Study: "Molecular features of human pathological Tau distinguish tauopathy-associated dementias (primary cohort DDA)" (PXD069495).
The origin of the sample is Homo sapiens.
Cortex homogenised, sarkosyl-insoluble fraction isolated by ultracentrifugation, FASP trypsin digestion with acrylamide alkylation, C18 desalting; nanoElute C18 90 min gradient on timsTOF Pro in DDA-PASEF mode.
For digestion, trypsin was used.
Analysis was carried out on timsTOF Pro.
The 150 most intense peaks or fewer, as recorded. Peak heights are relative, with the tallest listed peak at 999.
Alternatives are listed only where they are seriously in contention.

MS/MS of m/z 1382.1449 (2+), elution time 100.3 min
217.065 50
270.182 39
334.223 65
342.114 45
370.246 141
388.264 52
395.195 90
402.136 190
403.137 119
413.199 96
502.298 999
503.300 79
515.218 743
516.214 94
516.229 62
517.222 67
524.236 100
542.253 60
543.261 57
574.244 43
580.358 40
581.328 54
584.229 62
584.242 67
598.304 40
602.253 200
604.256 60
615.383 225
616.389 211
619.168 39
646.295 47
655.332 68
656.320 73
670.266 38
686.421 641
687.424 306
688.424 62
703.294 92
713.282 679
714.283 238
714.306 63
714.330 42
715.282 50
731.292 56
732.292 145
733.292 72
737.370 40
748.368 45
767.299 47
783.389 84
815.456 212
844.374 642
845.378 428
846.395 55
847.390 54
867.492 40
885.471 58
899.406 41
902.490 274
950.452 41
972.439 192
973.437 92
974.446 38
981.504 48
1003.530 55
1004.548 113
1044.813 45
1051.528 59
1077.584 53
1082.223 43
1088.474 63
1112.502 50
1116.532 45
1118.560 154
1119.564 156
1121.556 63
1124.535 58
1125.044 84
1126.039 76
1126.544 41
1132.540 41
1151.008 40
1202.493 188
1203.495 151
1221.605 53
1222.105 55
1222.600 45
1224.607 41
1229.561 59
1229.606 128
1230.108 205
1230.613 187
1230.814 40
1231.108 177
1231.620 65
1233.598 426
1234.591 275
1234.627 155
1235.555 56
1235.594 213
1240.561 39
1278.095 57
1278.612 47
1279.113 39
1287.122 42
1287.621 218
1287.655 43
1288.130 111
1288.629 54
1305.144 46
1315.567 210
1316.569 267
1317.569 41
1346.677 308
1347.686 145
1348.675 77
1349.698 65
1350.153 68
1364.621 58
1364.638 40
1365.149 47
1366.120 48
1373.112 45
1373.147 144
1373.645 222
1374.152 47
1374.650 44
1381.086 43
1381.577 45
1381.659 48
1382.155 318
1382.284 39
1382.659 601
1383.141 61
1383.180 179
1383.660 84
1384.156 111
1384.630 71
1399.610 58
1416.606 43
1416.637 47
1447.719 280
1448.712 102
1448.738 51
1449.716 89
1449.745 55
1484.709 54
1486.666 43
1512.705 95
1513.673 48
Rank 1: (+43.01)-M(+15.99)DPLSELQDDLTLDDTSEALNQLK
ID confidence: favoured
Competing matches: (+43.01)-MDP(+15.99)LSELQDDLTLDDTSEALNQLK - outside chance
Source protein: Rho GTPase-activating protein 1 (ARHGAP1, Q07960); Residues: 1-24; Species: Homo sapiens
Peak identities under the best match: y4 = 502.30 | y6 = 686.42 | y11 = 1233.60 | y12 = 1346.68 | y6 M+1 = 687.42 | y13 = 1447.72 | y11 M+1 = 1234.59 | y8 = 902.49 | b11 = 1316.57 | y5 = 615.38 | p-H2O^2 M+1 = 1373.65 | y11 M+2 = 1235.59 | y7 = 815.46 | y22^2 M+1 = 1230.11 | y22^2 M+2 = 1230.61 | y22^2 M+3 = 1231.11 | y10 M+1 = 1119.56 | y10 = 1118.56 | b6 = 732.29 | y12 M+1 = 1347.69 | p-H2O^2 = 1373.15 | y3-H2O = 370.25 | y22^2 = 1229.61 | y13 M+1 = 1448.71 | int. DPLS = 413.20 | b13-H2O = 1512.71 | b4 = 516.21 | y13 M+2 = 1449.72 | y20^2 M+1 = 1125.04 | y4 M+1 = 503.30 | b6 M+1 = 733.29 | p-CH4SO^2 = 1350.15 | b9 = 1088.47 | y6 M+2 = 688.42 | y8-NH3 = 885.47 | b12-H2O = 1399.61 | y20^2 = 1124.54 | y23-H2O^2 = 1278.10 | y9 = 1003.53 | b13-NH3 = 1513.67 | y23-NH3^2 = 1278.61 | p-H2O^2 M+2 = 1374.15 | p-H2O^2 M+3 = 1374.65 | y23^2 = 1287.12 | b11 M+1 = 1317.57 | y23-NH3^2 M+1 = 1279.11